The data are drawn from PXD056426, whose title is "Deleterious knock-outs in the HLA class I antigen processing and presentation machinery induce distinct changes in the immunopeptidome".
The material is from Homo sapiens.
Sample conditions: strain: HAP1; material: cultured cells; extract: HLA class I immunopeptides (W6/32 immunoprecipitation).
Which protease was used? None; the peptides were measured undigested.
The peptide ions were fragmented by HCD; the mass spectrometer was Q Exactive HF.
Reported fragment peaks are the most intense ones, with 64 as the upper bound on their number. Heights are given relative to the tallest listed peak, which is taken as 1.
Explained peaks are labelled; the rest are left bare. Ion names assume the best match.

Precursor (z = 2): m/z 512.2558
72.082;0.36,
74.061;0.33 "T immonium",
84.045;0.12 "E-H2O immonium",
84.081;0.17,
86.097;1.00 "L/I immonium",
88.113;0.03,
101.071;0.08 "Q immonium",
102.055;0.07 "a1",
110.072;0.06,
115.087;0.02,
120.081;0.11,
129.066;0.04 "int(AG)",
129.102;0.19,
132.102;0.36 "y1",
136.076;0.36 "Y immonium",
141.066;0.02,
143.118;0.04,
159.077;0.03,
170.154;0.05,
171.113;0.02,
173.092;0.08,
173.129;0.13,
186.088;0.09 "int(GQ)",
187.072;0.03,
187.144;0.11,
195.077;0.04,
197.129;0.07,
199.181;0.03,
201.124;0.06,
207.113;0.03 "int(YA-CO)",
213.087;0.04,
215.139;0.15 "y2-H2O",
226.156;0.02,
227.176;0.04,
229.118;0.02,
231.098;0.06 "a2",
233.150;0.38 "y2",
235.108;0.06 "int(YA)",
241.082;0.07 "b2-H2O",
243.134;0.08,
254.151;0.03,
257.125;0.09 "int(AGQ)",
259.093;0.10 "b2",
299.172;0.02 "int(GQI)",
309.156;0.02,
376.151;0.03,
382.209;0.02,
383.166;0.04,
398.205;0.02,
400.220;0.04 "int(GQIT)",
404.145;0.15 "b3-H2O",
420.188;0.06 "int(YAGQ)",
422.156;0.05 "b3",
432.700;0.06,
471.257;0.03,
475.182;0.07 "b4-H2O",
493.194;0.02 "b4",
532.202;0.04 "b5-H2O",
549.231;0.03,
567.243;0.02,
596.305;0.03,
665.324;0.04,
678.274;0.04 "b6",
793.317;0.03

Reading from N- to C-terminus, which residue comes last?
Leucine or isoleucine (L/I).

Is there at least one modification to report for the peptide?
No, there is none to report.

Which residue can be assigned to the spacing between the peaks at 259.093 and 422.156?
The match is tyrosine (Y): gap 163.063, residue mass 163.063.

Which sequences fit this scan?
EEYAGQITL
Chance of being right: 99%
Alternative assignments: -

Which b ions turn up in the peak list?
b2, b3, b4 and b6.